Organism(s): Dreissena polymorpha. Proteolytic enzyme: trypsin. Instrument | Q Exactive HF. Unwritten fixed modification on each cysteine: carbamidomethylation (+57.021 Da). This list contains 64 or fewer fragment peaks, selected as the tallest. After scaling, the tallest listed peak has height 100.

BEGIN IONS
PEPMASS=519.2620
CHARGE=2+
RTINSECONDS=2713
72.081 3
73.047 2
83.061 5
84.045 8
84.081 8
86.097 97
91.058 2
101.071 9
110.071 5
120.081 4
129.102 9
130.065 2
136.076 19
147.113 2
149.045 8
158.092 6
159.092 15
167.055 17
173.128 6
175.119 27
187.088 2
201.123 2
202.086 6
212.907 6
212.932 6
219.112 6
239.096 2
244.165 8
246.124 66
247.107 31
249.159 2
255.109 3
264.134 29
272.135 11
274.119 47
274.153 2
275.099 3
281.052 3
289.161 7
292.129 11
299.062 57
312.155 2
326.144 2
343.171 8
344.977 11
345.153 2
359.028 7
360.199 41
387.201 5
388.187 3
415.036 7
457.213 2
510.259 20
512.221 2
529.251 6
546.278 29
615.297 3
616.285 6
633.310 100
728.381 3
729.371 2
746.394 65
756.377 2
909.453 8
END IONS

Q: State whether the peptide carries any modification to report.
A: No modifications to list.

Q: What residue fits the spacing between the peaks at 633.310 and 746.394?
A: The separation is 113.084, consistent with leucine or isoleucine (L/I) at residue mass 113.084.

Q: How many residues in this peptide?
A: Residue count: 8.

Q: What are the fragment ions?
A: 175.12 y1, 289.16 y2, 360.20 y3, 546.28 y4, 633.31 y5, 746.39 y6, 909.45 y7, 292.13 b2, 158.09 y1-NH3, 272.14 y2-NH3, 343.17 y3-NH3, 529.25 y4-NH3, 615.30 y5-H2O, 616.29 y5-NH3, 728.38 y6-H2O, 729.37 y6-NH3, 274.12 b2-H2O, 275.10 b2-NH3, 387.20 b3-H2O, 388.19 b3-NH3, 101.07 a1, 264.13 a2, 510.26 precursor-H2O++, 173.13 IS-CO internal, 201.12 IS internal, 345.15 SWA internal, 84.05 imm Q-NH3, 86.10 imm L/I, 136.08 imm Y, 159.09 imm W

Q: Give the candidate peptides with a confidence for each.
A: QYISWANR
ID confidence: near certain, 99%